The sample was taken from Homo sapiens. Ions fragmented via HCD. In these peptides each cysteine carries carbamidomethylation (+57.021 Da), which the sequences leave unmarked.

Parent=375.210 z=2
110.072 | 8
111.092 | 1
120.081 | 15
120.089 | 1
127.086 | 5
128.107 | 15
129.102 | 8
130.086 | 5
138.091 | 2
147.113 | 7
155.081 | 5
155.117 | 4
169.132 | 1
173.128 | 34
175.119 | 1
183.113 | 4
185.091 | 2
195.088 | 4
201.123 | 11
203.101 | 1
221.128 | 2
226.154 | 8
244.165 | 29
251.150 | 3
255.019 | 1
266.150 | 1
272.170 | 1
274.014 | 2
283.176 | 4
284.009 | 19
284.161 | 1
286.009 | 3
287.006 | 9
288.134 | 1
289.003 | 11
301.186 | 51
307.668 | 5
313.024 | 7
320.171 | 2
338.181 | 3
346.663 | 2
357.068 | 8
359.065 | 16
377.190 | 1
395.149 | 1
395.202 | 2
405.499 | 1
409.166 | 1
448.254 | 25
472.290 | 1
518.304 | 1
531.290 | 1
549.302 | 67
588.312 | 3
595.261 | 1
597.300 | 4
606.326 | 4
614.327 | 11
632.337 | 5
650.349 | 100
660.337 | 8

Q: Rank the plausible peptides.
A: VTTFGPK (probable, 90%)

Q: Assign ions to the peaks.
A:
120.081,imm. F
127.086,internal GP-CO
129.102,y1-H2O
130.086,y1-NH3
147.113,y1
155.081,internal GP
173.128,a2
183.113,b2-H2O
185.091,internal TT-H2O
201.123,b2
203.101,internal TT
226.154,y2-H2O
244.165,y2
266.150,y5-H2O++
283.176,y3-H2O
284.161,b3-H2O
301.186,y3
448.254,y4
531.290,y5-H2O
549.302,y5
632.337,y6-H2O
650.349,y6

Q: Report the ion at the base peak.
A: Peak at m/z 650.349, assigned y6: the last 6 residues (TTFGPK), charge 1+.